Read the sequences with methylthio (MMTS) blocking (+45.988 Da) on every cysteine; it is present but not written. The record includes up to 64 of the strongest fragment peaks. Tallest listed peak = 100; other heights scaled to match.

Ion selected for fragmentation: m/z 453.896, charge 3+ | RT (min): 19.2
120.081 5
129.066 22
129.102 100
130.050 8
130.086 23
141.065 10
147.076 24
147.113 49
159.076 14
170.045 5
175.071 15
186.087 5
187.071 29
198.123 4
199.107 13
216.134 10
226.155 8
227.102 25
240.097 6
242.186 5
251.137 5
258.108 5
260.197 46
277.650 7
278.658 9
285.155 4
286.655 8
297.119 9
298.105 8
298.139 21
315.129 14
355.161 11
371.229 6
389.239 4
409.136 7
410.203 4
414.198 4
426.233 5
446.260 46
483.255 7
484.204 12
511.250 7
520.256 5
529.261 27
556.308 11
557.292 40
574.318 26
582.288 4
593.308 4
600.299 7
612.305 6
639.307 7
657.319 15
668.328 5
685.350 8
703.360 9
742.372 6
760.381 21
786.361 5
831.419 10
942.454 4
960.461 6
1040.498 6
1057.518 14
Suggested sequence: SSKPEAGEQGELK
Chance of being right: 0.99
Mods: none
Chemical formula: C56H94N16O23
Calculated mass: 1358.6678 Da
Intensity explained: 89%
Bond coverage: 11 of 12
Measured neutral mass: 1358.666 Da
Order taken from the database: none
Annotated peaks:
| m/z | ion |
|---|---|
| 129.066 | int(AG) |
| 129.102 | y1-18 |
| 130.086 | y1-17 |
| 147.076 | a2 |
| 147.113 | y1 |
| 159.076 | int(GE-28) |
| 175.071 | b2 |
| 186.087 | int(QG) |
| 187.071 | int(GE) |
| 198.123 | int(SK-18) |
| 199.107 | int(PE-28) |
| 216.134 | int(SK) |
| 226.155 | int(KP) |
| 227.102 | int(PE) |
| 240.097 | int(EQ-18) |
| 242.186 | y2-18 |
| 258.108 | int(EQ) |
| 260.197 | y2 |
| 278.658 | y5-18(2+) |
| 285.155 | b3-18 |
| 297.119 | int(GEQ-18) |
| 298.139 | int(PEA) |
| 315.129 | int(GEQ) |
| 355.161 | int(PEAG) |
| 371.229 | y3-18 |
| 389.239 | y3 |
| 426.233 | int(KPEA) |
| 446.260 | y4 |
| 484.204 | int(PEAGE) |
| 511.250 | b5-18 |
| 520.256 | y10-18(2+) |
| 529.261 | b5 |
| 556.308 | y5-18 |
| 557.292 | y5-17 |
| 574.318 | y5 |
| 582.288 | b6-18 |
| 593.308 | y11(2+) |
| 600.299 | b6 |
| 639.307 | b7-18 |
| 657.319 | b7 |
| 685.350 | y6-18 |
| 703.360 | y6 |
| 742.372 | y7-18 |
| 760.381 | y7 |
| 786.361 | b8 |
| 831.419 | y8 |
| 942.454 | y9-18 |
| 960.461 | y9 |
| 1057.518 | y10 |

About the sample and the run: The sample analysed here came from Marchantia polymorpha. The enzyme used for digestion was trypsin. The instrument in this experiment was Orbitrap Exploris 480; ions were fragmented by HCD.